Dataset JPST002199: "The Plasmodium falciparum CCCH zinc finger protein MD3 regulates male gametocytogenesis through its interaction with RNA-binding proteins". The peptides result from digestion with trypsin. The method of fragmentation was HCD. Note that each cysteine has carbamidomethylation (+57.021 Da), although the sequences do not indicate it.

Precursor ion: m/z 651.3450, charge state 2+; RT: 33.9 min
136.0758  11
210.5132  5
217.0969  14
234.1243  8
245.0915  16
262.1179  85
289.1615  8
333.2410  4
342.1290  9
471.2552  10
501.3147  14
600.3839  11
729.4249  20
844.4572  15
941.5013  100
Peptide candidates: {"FNVPDEVLVNR": "99%"}
Mods: none
Monoisotopic mass: 1300.6776 Da
Precursor mass error: -1.6 ppm
Share of listed intensity explained: 90%
Cleavages seen: 7 of 10
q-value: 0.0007
Observed mass: 1300.675 Da
What each peak is: 234.1243 = a2; 245.0915 = b2-NH3; 262.1179 = b2; 289.1615 = y2; 342.1290 = internal PDE; 471.2552 = y8++; 501.3147 = y4; 600.3839 = y5; 729.4249 = y6; 844.4572 = y7; 941.5013 = y8